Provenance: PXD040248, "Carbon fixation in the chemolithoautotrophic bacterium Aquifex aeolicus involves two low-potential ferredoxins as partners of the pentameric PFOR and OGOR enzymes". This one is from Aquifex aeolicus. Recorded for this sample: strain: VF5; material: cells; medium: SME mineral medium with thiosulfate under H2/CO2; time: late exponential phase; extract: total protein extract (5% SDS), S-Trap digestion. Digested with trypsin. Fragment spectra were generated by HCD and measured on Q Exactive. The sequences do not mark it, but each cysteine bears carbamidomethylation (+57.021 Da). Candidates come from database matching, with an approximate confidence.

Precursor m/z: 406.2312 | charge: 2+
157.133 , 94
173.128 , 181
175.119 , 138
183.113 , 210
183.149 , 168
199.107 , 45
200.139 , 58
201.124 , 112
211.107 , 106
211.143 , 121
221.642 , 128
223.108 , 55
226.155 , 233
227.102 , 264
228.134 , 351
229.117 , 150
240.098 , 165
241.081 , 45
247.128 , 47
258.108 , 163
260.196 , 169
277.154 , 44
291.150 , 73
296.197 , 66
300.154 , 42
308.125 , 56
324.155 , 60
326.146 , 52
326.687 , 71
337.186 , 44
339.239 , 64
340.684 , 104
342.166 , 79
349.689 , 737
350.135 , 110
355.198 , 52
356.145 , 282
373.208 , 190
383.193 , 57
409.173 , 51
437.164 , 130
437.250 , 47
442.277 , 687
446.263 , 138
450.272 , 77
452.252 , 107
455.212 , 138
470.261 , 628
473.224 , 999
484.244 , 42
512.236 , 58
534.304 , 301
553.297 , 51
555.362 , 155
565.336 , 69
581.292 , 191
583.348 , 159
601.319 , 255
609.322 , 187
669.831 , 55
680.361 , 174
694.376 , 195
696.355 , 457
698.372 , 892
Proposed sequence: LPKPEEV - 98%
Calculated mass: 810.4487 Da
Precursor mass error: -1.1 ppm
Bonds covered: 5 of 6
Protein match: NADH-quinone oxidoreductase subunit I 2 (nuoI2, O67386)
Protein positions: 202-208
Taxon: Aquifex aeolicus
Neutral mass: 810.448 Da
Residues whose order the peaks leave open: P4-E5
Peak identities: 183.15 [a2], 211.14 [b2], 229.12 [y2-H2O], 247.13 [y2], 337.19 [int KPE-H2O], 339.24 [b3], 340.68 [y6-H2O++], 349.69 [y6++], 355.20 [int KPE], 356.15 [int PEE], 452.25 [int PKPE], 455.21 [y4-H2O], 473.22 [y4], 484.24 [int KPEE], 565.34 [b5], 581.29 [int PKPEE], 601.32 [y5], 680.36 [y6-H2O], 694.38 [b6], 698.37 [y6]